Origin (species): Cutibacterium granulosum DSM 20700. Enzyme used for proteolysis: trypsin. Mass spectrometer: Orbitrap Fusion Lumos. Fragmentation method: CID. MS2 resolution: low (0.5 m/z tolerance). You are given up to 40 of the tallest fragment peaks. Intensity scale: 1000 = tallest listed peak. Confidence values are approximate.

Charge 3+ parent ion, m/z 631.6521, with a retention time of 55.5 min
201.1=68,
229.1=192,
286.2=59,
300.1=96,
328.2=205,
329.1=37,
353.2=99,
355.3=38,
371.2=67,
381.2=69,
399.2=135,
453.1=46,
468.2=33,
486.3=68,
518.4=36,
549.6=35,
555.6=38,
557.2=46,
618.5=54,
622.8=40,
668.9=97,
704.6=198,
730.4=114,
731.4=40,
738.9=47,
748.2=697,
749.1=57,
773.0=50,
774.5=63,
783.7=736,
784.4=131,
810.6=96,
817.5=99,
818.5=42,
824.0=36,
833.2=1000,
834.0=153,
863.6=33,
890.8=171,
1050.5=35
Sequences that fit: {"LDVASATAFSLSPDYAHK": "99%"}
Modifications: none; Molecular formula: C85H129N21O28; Calculated mass: 1891.9316 Da; Precursor neutral mass: 1891.934 Da
Peaks accounted for:
* 355.3 = y3
* 518.4 = y4
* 730.4 = y6
* 817.5 = y7
* 618.5 = y11 2+
* 668.9 = y12 2+
* 704.6 = y13 2+
* 748.2 = y14 2+
* 783.7 = y15 2+
* 833.2 = y16 2+
* 890.8 = y17 2+
* 229.1 = b2
* 328.2 = b3
* 399.2 = b4
* 486.3 = b5
* 557.2 = b6
* 738.9 = y14-H2O 2+
* 774.5 = y15-H2O 2+
* 824.0 = y16-H2O 2+
* 381.2 = b4-H2O
* 468.2 = b5-H2O
* 201.1 = a2
* 300.1 = a3
* 371.2 = a4
* 731.4 = y6 13C
* 818.5 = y7 13C